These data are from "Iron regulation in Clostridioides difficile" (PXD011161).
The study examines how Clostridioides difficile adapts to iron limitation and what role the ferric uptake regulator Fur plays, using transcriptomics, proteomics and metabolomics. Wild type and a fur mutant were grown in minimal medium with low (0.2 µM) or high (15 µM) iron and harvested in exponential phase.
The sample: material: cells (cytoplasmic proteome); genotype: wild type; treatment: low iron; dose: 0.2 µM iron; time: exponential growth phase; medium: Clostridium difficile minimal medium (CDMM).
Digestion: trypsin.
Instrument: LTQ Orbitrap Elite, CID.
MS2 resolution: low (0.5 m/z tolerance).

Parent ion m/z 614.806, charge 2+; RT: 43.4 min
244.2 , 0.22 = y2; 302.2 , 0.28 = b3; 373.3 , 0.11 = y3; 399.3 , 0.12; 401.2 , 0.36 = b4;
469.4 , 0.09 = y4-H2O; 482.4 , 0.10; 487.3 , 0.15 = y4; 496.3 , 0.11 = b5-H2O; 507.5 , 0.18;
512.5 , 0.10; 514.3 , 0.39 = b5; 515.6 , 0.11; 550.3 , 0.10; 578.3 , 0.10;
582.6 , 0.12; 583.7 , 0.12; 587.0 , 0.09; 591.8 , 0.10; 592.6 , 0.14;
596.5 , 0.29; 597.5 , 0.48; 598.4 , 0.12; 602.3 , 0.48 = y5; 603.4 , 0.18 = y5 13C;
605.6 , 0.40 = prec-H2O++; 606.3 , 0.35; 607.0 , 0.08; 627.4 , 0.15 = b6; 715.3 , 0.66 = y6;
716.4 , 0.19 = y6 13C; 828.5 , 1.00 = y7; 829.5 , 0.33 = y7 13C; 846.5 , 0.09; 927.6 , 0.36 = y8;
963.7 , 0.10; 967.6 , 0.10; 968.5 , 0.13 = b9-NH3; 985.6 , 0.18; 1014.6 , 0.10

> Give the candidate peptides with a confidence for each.
DGEVLLDNEPK
Conf.: 0.99
Alternative assignments: -

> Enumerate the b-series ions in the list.
b3, b4, b5 and b6.